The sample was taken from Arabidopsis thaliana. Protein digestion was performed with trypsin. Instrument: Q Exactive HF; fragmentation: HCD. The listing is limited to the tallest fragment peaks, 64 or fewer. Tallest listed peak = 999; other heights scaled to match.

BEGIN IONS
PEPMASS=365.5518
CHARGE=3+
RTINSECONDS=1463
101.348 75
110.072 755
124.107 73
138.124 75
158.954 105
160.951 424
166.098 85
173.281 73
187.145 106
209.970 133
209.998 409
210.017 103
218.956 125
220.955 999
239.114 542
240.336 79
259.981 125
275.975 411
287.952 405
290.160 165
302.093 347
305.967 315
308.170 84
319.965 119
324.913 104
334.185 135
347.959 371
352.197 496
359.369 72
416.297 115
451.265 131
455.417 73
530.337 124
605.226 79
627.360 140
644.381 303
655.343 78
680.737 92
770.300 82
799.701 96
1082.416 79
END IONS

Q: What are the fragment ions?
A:
110.072: H immonium
239.114: b2
352.197: b3
644.381: y5
627.360: y5-NH3
334.185: b3-H2O
451.265: b4
530.337: y4
416.297: y3

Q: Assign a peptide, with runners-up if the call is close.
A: HTLVNNLRK
Probability: 0.99

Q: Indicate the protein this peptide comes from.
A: Putative calcium-transporting ATPase 11, plasma membrane-type (ACA11, Q9M2L4), residues 728 to 736; it is shared, with other genes numbering 2.

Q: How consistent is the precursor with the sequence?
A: theoretical_mz=365.5525; error=-1.9 ppm.

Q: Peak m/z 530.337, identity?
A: That's y4 at m/z 530.337, in other words the last 4 residues (NLRK), charge 1+.

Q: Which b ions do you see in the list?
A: b2, b3 and b4.